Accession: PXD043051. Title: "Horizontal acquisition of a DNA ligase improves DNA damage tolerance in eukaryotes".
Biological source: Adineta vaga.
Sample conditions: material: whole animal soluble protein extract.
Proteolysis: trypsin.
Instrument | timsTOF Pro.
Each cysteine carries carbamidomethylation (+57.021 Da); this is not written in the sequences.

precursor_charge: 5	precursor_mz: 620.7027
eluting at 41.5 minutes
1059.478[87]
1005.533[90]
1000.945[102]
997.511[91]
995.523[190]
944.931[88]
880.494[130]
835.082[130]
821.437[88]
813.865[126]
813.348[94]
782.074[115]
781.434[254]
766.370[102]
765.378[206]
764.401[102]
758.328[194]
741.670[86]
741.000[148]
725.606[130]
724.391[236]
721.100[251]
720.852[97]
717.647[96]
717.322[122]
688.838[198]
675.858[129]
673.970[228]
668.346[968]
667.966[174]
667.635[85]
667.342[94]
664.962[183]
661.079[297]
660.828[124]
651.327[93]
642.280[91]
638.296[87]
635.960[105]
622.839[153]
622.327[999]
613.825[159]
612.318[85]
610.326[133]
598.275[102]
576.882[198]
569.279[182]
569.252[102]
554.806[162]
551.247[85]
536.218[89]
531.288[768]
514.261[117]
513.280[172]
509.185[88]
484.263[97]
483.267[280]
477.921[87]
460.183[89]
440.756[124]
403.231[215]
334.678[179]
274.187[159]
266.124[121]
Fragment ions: y2+ (274.187), y3+ (403.231), y4+ (531.288), y5+ (668.346), y5++ (334.678), y6+ (781.434), y7+ (880.494), y7++ (440.756), y8+ (995.523), y9++ (554.806), y11++ (675.858), y12++ (724.391), y12+++ (483.267), y21+++ (835.082), b4+ (460.183), b13++ (758.328), y4-H2O+ (513.280), y4-NH3+ (514.261), y5-NH3+ (651.327), y6-NH3+ (764.401), y10-NH3++ (610.326), y11-NH3++ (667.342), QH internal (266.124)
Best hit: AMEQHCGGDRPYIHPNQLDVLHQEVR 0.99
Formula: C131H203N43O41S2 | Calculated monoisotopic mass: 3098.4563 Da | Precursor error: +6.7 ppm | Share of listed intensity explained: 45% | Bonds covered: 13 of 25 | Measured neutral mass: 3098.477 Da | Order taken from the database: A1-Q4, C6-I13, N16-Q17, V25-R26